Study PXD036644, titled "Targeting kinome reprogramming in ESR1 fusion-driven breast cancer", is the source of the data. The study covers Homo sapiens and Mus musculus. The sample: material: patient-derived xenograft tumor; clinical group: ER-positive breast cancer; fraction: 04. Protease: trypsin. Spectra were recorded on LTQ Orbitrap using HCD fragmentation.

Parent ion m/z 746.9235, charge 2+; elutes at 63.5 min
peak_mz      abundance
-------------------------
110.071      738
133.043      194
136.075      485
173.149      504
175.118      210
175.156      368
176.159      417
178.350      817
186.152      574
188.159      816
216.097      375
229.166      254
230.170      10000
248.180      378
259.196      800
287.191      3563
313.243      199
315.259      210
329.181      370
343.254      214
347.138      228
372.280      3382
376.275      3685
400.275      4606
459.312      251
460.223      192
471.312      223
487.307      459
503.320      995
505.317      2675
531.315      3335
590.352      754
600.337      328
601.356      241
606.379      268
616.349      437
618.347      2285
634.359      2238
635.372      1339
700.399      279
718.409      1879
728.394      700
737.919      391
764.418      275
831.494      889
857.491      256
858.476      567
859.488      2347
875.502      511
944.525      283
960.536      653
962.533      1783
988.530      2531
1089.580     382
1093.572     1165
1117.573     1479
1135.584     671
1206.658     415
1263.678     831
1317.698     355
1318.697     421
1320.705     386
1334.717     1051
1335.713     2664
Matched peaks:
376.275 y1 +K(+229.16)
505.317 y2 +E
634.359 y3 +E
875.502 y5 +QL
962.533 y6 +S
1093.572 y7 +M
1206.658 y8 +L
287.191 b1 +(+229.16)-G
400.275 b2 +L
531.315 b3 +M
618.347 b4 +S
859.488 b6 +QL
988.530 b7 +E
1117.573 b8 +E
487.307 y2-H2O
616.349 y3-H2O
857.491 y5-H2O
858.476 y5-NH3
944.525 y6-H2O
600.337 b4-H2O
728.394 b5-H2O
259.196 a1
372.280 a2
503.320 a3
590.352 a4
831.494 a6
960.536 a7
1089.580 a8
737.919 prec-H2O^2+
216.097 internal SQ
329.181 internal SQL
347.138 internal MSQ
460.223 internal LMSQ
230.170 intact tag
Interpretation: (+229.16)-GLMSQLEEK(+229.16)
Estimated confidence: 0.99
Mods: a TMT 6/10/11-plex tag on the N-terminus and a TMT 6/10/11-plex tag on K9 | Chemical formula: C59[13C]8H115N13[15N]2O20S | Theoretical neutral mass: 1491.8373 Da | Error: -3.2 ppm | Backbone bonds with an ion: 7 of 8 | Source protein: Kinesin-like protein KIFC1 (KIFC1, Q9BW19) | Position in protein: 243-251 | Protein's organism: Homo sapiens | Neutral mass: 1491.832 Da | Order not fixed by the main ion series: Q5-L6